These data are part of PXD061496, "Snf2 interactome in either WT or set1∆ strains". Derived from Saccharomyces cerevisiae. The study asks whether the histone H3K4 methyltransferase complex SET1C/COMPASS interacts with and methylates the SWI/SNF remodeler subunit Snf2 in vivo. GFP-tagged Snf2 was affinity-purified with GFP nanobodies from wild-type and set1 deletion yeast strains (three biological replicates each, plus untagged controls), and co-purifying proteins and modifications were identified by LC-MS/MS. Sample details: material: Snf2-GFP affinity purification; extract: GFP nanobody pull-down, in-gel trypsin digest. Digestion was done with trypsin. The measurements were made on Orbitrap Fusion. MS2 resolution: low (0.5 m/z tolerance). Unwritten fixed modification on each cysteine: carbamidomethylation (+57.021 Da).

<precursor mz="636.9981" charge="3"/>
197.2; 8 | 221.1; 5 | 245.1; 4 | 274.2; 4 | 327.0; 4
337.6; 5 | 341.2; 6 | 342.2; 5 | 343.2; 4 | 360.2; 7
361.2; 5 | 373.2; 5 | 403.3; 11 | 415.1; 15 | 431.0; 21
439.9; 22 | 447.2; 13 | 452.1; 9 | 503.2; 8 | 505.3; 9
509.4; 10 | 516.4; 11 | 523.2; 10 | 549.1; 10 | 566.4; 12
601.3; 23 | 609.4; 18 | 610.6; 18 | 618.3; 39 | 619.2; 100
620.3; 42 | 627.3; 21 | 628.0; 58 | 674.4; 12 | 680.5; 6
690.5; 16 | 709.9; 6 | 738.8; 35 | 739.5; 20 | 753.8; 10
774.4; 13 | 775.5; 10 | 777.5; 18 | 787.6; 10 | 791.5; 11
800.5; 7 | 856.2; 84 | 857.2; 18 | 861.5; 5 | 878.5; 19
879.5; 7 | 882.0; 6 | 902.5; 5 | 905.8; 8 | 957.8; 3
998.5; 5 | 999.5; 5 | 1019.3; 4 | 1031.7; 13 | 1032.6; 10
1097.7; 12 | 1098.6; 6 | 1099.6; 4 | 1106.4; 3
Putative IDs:
  NPHLLVLDEPTNYLDR (prob. 85%)
Source protein: [NU+] prion formation protein 1 (NEW1, Q08972); Measured neutral mass: 1907.972 Da; Peptide ends: one end was not made by the enzyme; Residues whose order the peaks leave open: N1-V6, P10-T11, L14-R16
Ions assigned: 403.3: y3, 439.9: y7 2+, 452.1: b8 2+, 516.4: b9 2+, 566.4: y4, 618.3: y10 2+, 674.4: b6, 680.5: y5, 753.8: b13 2+, 787.6: b7, 861.5: y7-NH3, 878.5: y7, 879.5: y7 iso1, 902.5: b8, 1031.7: b9, 1032.6: b9 iso1